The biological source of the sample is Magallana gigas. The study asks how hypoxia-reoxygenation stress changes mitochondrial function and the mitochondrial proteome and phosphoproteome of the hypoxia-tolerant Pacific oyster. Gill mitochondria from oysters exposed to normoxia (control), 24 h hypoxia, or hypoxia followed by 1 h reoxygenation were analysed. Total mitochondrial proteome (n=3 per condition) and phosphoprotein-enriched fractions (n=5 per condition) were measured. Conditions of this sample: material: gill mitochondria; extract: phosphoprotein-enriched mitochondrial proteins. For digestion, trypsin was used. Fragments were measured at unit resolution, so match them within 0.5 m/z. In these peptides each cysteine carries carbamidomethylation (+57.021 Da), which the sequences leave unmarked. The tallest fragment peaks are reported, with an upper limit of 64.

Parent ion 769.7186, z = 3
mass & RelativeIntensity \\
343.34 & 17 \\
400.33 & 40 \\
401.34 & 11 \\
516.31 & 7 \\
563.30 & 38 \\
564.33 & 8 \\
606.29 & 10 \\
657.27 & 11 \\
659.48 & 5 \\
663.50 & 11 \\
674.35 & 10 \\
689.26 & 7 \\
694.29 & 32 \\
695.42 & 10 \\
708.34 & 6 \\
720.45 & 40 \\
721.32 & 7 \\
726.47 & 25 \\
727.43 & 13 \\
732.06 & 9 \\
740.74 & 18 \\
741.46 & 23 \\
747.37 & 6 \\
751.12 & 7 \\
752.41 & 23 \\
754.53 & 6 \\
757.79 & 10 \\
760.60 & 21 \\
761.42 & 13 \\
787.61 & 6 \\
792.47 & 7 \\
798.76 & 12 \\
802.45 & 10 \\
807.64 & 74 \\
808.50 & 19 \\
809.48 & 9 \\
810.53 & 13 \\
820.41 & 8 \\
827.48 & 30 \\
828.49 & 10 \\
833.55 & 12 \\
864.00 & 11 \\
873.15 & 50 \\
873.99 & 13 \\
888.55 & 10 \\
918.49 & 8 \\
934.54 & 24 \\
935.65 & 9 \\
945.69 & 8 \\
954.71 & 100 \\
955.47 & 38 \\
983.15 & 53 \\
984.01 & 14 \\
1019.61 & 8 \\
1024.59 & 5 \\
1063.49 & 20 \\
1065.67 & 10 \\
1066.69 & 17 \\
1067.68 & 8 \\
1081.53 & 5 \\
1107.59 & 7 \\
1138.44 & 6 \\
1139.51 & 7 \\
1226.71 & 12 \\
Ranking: {"QQLNEITPYLDGQLMYGPAR": "probable"}
Molecular formula: C102H159N27O32S; Monoisotopic mass: 2306.1365 Da; Mass error: -1.1 ppm; Explained intensity: 54%; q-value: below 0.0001; Neutral mass: 2306.134 Da
Fragment matches: 343.34 -> y3; 400.33 -> y4; 401.34 -> y4 M+1; 563.30 -> y5; 564.33 -> y5 M+1; 694.29 -> y6; 695.42 -> y6 M+1; 708.34 -> b6-18; 726.47 -> b6; 727.43 -> b6 M+1; 732.06 -> y13-18^2+; 751.12 -> b13^2+; 798.76 -> b14-18^2+; 807.64 -> y7 or b14^2+; 810.53 -> b7-17; 827.48 -> b7; 828.49 -> b7 M+1; 864.00 -> b15-18^2+; 873.15 -> b15^2+; 918.49 -> y8-17; 945.69 -> b16-18^2+; 954.71 -> b16^2+; 983.15 -> b17^2+; 1107.59 -> y10